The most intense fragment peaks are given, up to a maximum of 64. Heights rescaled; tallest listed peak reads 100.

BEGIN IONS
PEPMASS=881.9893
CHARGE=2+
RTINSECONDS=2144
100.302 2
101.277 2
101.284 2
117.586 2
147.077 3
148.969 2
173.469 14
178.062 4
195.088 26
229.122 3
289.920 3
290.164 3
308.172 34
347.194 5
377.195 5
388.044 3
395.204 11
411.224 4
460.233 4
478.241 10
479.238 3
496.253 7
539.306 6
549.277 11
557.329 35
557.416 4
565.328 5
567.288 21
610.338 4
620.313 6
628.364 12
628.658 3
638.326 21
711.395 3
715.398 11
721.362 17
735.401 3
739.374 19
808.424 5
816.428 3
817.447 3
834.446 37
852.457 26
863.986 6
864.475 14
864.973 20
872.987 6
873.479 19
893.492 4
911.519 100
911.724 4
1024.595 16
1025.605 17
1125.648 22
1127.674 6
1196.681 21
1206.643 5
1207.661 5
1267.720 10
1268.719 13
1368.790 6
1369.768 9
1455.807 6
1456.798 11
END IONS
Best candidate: GHLSTAATIPVSAPLAEK
How sure: high, 99%
Other possibilities: none
Modified residues: none; Formula: C78H131N21O25; Monoisotopic mass: 1761.9625 Da; Error: +0.9 ppm; Intensity explained: 77%; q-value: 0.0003; Protein match: RNA-binding protein (rmn1, B6K5G4); Organism: Schizosaccharomyces japonicus; Residues whose order the peaks leave open: G1-H2, P10-V11, P14-L15, A16-K18
Fragment matches: b2 at 195.088, b3-18 at 290.164, b3 at 308.172, y3 at 347.194, b4-18 at 377.195, b4 at 395.204, internal PLAE at 411.224, b5-18 at 478.241, b5 at 496.253, b6-18 at 549.277, y5 at 557.329, b6 at 567.288, b7-18 at 620.313, y6 at 628.364, b7 at 638.326, y7 at 715.398, b8-18 at 721.362, b16-18(2+) at 735.401, b8 at 739.374, b9-18 at 834.446, b9 at 852.457, precursor-18(2+) at 872.987, precursor-17(2+) at 873.479, y9 at 911.519, y10 at 1024.595, y10 M+1 at 1025.605, y11 at 1125.648, y12 at 1196.681, b13 at 1206.643, y13 at 1267.720, y13 M+1 at 1268.719, y15 at 1455.807

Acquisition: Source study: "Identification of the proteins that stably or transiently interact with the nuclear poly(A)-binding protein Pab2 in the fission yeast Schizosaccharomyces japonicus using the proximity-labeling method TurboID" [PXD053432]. Sampled organism(s): Schizosaccharomyces japonicus. Proteins were proteolysed with trypsin. MS2 spectra: HCD, acquired on Orbitrap Fusion.